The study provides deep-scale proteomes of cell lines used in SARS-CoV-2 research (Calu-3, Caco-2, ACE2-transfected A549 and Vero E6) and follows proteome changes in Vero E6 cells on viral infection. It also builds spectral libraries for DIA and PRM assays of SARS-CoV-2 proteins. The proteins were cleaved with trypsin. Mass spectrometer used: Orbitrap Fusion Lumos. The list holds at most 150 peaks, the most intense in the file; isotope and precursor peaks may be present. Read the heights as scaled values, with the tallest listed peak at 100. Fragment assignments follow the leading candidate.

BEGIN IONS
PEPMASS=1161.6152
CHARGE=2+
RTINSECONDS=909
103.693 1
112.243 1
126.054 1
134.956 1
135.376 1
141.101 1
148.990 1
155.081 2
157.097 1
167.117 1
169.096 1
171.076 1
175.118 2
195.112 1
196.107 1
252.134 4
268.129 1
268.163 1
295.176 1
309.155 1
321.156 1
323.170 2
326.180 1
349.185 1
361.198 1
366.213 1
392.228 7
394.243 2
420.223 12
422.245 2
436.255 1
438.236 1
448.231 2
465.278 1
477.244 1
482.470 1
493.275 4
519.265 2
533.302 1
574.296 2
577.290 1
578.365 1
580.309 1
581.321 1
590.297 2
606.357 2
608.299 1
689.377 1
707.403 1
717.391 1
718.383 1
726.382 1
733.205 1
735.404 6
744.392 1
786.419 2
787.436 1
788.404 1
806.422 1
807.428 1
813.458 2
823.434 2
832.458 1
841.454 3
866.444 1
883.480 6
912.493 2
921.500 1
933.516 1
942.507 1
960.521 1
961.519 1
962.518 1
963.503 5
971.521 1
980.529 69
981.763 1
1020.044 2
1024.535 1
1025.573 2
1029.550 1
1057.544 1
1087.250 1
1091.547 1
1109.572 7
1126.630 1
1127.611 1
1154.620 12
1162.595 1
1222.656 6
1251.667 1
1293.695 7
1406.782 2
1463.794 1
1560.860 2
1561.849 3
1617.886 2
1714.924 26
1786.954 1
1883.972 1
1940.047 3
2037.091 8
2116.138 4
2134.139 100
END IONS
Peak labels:
- 2134.139: y22
- 980.529: y9
- 1714.924: y17
- 420.223: PPGPA internal
- 2037.091: y21
- 1109.572: y10
- 1293.695: y12
- 1222.656: y11
- 883.480: y8
- 963.503: y9-NH3
- 252.134: PPG internal
- 493.275: PGPGLA internal
- 2116.138: y22-H2O
- 1940.047: y20
- 786.419: y7
- 323.170: PGPA internal
- 1560.860: y15
- 519.265: y4
- 155.081: PG internal
- 175.118: y1
- 1617.886: y16
- 1406.782: y13
- 448.231: y3
- 590.297: b7-H2O
- 608.299: b7
- 309.155: PGPG internal
- 866.444: y8-NH3
- 962.518: y9-H2O
- 961.519: y20-H2O++
- 477.244: PGPAPG internal
- 1091.547: y10-H2O
- 268.129: b3-H2O
- 361.198: y2
- 268.163: PGL internal
- 195.112: PP internal
- 689.377: y6
- 349.185: PPGP internal
- 1029.550: b12
- 1463.794: y14
- 580.309: a7
- 436.255: PPGLA internal
- 171.076: b2-H2O
- 167.117: PP-CO internal
- 141.101: PA-CO internal
- 169.096: PA internal
Top hit: TSPPGPAPGPGLALEPPPGLASWR (prob. 99%)
Calculated monoisotopic mass: 2321.2168 Da; Matched intensity: 78%; Bonds covered: 19 of 23; Measured neutral mass: 2321.216 Da; Order not fixed by the main ion series: T1-S2, G5-A7, G19-L20